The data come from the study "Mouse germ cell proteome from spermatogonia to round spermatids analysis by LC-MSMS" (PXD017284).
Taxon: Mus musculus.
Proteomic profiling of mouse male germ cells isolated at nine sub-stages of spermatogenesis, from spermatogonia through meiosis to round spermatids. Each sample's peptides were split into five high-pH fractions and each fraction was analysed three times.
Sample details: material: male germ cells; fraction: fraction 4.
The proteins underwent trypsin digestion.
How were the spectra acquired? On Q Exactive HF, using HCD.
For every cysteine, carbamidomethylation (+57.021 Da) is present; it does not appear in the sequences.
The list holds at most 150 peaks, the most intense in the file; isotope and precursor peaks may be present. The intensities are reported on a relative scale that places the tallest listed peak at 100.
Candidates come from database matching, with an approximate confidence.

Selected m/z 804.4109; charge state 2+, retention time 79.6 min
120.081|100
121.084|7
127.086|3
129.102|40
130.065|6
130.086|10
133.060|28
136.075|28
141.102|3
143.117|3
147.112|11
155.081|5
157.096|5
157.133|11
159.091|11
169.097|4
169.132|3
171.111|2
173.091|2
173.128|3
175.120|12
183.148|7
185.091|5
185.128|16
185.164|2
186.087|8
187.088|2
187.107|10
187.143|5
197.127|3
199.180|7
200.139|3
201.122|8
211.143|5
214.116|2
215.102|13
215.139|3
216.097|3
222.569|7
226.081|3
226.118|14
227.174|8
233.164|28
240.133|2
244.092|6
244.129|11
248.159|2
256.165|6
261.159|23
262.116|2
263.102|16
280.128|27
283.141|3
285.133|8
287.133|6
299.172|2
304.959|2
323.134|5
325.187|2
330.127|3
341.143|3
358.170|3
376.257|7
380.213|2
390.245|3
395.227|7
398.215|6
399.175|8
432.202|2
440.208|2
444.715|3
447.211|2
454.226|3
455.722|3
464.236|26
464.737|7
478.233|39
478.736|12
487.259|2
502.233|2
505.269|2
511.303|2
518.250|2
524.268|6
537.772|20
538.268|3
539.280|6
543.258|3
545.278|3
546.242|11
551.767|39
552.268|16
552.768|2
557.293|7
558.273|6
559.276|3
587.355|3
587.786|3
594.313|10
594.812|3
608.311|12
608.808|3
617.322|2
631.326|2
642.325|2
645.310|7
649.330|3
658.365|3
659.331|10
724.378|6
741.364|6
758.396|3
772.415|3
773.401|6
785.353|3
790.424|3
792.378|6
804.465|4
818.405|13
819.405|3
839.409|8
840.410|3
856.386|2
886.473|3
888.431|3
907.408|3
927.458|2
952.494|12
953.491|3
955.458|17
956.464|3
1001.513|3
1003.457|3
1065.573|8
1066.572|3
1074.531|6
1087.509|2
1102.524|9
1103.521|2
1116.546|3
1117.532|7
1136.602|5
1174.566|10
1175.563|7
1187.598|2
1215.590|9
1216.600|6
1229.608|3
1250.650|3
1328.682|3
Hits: {"VDDKVNFHFILFN": "high"}
Calculated mass: 1606.8144 Da
Explained intensity: 41%
Bonds covered: 9 of 12
Organism: Mus musculus
Order not shown by the fragments: V1-D2, K4-V5, N6-F7
Fragment ions:
133.060: y1
280.128: y2
790.424: y6
215.102: b2
330.127: b3
557.293: b5
818.405: b7
955.458: b8
478.233: b8^2
1102.524: b9
551.767: b9^2
1215.590: b10
608.311: b10^2
1328.682: b11
262.116: y2-18
263.102: y2-17
773.401: y6-17
631.326: y10-17^2
440.208: b4-18
539.280: b5-18
543.258: b9-17^2
187.107: a2
1074.531: a9
398.215: int. HFI
399.175: int. NFH
432.202: int. FHF
511.303: int. HFIL
546.242: int. NFHF
120.081: imm F
121.084: imm F iso1
478.736: b8^2 iso1
552.268: b9^2 iso1
552.768: b9^2 iso2
608.808: b10^2 iso1
819.405: b7 iso1
956.464: b8 iso1
1103.521: b9 iso1
1216.600: b10 iso1